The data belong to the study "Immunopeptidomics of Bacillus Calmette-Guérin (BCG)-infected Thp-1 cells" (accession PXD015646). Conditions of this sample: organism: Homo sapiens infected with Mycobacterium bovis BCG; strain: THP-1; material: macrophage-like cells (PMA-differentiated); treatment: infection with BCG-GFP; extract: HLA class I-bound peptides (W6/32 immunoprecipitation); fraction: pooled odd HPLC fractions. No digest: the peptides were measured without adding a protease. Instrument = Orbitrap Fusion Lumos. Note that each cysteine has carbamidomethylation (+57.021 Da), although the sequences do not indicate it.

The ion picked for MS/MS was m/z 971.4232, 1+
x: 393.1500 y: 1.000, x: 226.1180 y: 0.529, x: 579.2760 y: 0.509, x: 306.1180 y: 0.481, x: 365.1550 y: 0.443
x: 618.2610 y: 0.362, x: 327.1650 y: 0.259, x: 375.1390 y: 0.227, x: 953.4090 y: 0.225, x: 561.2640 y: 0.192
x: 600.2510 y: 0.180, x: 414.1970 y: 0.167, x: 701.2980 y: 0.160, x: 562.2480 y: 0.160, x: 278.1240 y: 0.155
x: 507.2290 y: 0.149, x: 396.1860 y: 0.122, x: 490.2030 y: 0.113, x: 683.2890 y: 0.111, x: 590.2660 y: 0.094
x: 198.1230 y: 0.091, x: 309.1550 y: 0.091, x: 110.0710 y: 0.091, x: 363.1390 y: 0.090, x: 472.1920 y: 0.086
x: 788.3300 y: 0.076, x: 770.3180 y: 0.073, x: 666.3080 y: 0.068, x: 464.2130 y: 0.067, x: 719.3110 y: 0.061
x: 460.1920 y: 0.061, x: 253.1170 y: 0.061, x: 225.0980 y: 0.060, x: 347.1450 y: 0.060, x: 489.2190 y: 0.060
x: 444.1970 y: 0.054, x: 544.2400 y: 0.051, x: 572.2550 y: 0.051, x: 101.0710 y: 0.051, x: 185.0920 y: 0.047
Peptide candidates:
  [Gln->pyro-Glu]-QGHSPQTSF (confidence 0.99)
Modified residues: cyclisation to pyroglutamate on the N-terminus
Calculated mass: 970.4145 Da
Precursor mass error: +1.5 ppm
Matched intensity: 87%
Measured neutral mass: 970.416 Da
Assigned peaks: 393.1500: b4 | 226.1180: internal PQ | 579.2760: y5 | 306.1180: b3 | 365.1550: a4 | 618.2610: b6 | 327.1650: internal PQT | 375.1390: b4-H2O | 953.4090: prec-H2O | 561.2640: y5-H2O | 600.2510: b6-H2O | 414.1970: internal SPQT | 701.2980: b7-H2O | 562.2480: y5-NH3 | 278.1240: a3 | 490.2030: b5 | 590.2660: a6 | 198.1230: internal PQ-CO | 309.1550: internal PQT-H2O | 110.0710: immonium H | 472.1920: b5-H2O | 788.3300: b8-H2O | 666.3080: y6 | 464.2130: y4-H2O | 719.3110: b7 | 253.1170: y2 | 225.0980: internal HS | 101.0710: immonium Q | 185.0920: internal SP